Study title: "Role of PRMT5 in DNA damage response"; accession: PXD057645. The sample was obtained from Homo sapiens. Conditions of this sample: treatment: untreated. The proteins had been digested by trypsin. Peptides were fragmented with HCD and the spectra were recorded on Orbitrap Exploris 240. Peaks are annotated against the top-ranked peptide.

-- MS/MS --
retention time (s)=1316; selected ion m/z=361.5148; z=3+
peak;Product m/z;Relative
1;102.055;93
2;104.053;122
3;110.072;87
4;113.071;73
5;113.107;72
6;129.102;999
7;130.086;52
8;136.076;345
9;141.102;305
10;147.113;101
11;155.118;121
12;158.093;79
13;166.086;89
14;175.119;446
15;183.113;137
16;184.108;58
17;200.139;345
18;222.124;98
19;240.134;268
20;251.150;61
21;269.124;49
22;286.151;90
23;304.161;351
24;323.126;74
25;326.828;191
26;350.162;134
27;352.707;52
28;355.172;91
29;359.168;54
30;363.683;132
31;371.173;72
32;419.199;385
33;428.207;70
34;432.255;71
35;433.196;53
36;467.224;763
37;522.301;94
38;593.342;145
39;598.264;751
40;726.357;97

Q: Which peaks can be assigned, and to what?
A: 175.119: y1 | 304.161: y2 | 467.224: y3 | 598.264: y4 | 726.357: y5 | 363.683: y5++ | 428.207: y6++ | 158.093: y1-NH3 | 286.151: y2-H2O | 355.172: y5-NH3++ | 419.199: y6-H2O++ | 200.139: a2 | 102.055: imm(E) | 104.053: imm(M) | 136.076: imm(Y)

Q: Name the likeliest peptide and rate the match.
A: NIEKMYER (0.98)

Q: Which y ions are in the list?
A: y1, y2, y3, y4, y5 and y6.

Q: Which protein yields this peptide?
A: DNA-dependent protein kinase catalytic subunit (PRKDC, P78527), residues 3605 to 3612.

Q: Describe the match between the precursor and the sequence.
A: From the calculated m/z, 361.5148, an error of -0.1 ppm follows.

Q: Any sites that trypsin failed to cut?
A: 1 (after K4).